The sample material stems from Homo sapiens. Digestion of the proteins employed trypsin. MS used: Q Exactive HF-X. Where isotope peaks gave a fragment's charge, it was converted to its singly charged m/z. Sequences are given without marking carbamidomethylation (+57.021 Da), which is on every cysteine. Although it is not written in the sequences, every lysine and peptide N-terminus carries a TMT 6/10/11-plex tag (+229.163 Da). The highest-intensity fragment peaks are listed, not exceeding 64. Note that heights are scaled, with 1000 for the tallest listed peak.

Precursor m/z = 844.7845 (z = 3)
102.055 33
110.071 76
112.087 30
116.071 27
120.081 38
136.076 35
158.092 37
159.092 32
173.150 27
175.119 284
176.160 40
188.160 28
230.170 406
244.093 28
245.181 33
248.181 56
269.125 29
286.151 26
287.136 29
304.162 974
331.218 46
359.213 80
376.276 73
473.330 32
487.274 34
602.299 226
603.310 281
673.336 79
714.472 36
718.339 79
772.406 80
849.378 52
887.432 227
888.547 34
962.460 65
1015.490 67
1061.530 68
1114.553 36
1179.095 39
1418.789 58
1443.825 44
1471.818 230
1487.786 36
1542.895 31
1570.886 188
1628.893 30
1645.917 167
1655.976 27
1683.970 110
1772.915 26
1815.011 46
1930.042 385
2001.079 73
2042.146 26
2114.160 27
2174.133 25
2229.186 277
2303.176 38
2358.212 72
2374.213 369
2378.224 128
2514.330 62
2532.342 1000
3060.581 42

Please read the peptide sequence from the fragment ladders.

The precursor m/z of 844.7845 at charge 3+ translates to a neutral mass of 2531.332 Da.

y ions, from the C-terminus, starting at water plus a proton (19.018):
y1 175.119: +156.101 = R
y2 304.162: +129.043 = E
y? 603.310: +299.148 = maybe L/I + W; order not shown
y? 718.339: +115.029 = D
y? 849.378: +131.039 = M
y? 962.460: +113.082 = L/I
y? 1061.530: +99.070 = V
y? 1418.789: +357.259 = K(+229.16)
y? 1645.917: +227.128 = maybe A + R, or L/I + N, or Q + V; order not shown
y? 2174.133: +528.216 = a gap (residues unknown)
MH+ exceeds the last y ion by 358.21, corresponding to E with the terminal +229.16

The b series goes from the N-terminus, and its starting value is a proton (1.007):
b1 359.213: +358.206 = E with the terminal +229.16
b2 487.274: +128.061 = Q
b3 602.299: +115.025 = D
b4 673.336: +71.037 = A
b5 772.406: +99.070 = V
b6 887.432: +115.026 = D
b7 1015.490: +128.058 = Q
b8 1114.553: +99.063 = V
b9 1471.818: +357.265 = K(+229.16)
b10 1570.886: +99.068 = V
b11 1683.970: +113.084 = L/I
b12 1815.011: +131.041 = M
b13 1930.042: +115.031 = D
b14 2001.079: +71.037 = A
b15 2114.160: +113.081 = L/I
b16 2229.186: +115.026 = D
b17 2358.212: +129.026 = E
How far from the last b ion to MH+ minus water? 156.12 = R

Peptide: EQDAVDQVKVIMDALDER | calculated mass: 2531.331 Da. The mass differences alone cannot distinguish L from I.

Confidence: 99%
What each peak is: y1 175.119; y2 304.162; y5 603.310; y6 718.339; y7 849.378; y8 962.460; y9 1061.530; y10 1418.789; y12 1645.917; y17 2174.133; b1 359.213; b2 487.274; b3 602.299; b4 673.336; b5 772.406; b6 887.432; b7 1015.490; b8 1114.553; b9 1471.818; b10 1570.886; b11 1683.970; b12 1815.011; b13 1930.042; b14 2001.079; b15 2114.160; b16 2229.186; b17 2358.212; y1-NH3 158.092; y2-H2O 286.151; y2-NH3 287.136; y12-NH3 1628.893; a1 331.218; a9 1443.825; a10 1542.895; a11 1655.976; precursor 2532.342; internal-QD 244.093; imm. E 102.055; imm. R-NH3 112.087; intact tag 230.170